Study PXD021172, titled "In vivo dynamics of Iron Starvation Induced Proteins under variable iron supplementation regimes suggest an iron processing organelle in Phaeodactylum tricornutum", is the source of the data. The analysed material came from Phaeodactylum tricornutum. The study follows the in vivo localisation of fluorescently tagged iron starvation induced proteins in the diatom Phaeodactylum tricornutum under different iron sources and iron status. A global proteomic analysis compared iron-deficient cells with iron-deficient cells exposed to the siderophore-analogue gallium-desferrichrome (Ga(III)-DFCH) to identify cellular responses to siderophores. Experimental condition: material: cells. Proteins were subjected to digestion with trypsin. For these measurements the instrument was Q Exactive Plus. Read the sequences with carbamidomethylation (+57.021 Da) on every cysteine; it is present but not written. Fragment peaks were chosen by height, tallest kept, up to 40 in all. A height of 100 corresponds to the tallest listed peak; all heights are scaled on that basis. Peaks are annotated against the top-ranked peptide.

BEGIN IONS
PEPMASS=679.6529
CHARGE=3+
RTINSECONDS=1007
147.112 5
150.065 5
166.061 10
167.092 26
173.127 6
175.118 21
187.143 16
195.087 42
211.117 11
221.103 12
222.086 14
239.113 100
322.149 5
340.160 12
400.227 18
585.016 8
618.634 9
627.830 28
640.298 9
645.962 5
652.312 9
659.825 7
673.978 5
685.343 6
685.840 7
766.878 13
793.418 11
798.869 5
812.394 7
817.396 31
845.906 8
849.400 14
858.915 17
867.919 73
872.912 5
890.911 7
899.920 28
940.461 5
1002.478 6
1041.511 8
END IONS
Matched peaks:
* 239.113 = b2
* 867.919 = y15-CH4SO²⁺
* 817.396 = y14-CH4SO²⁺
* 627.830 = y11-CH4SO²⁺
* 899.920 = y15²⁺
* 175.118 = y1
* 400.227 = y3
* 849.400 = y14²⁺
* 766.878 = y13-CH4SO²⁺
* 340.160 = b3
* 221.103 = b2-H2O
* 211.117 = a2
* 1041.511 = y9-NH3
* 812.394 = y7-NH3
* 890.911 = y15-H2O²⁺
* 659.825 = y11²⁺
* 798.869 = y13²⁺
* 940.461 = y8-NH3
* 322.149 = b3-H2O
* 673.978 = precursor-NH3³⁺
Top candidate: THTTYDM(+15.99)ITQSGREPQR - 90%
Mods: oxidation on M7 | Formula: C83H133N27O31S | Monoisotopic mass: 2035.9382 Da | Precursor mass error: -0.6 ppm | Cleavages seen: 6 of 16 | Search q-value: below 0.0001 | Neutral mass: 2035.937 Da | Residues the ladder does not order: T1-H2, Y5-D6, M7-E14, P15-Q16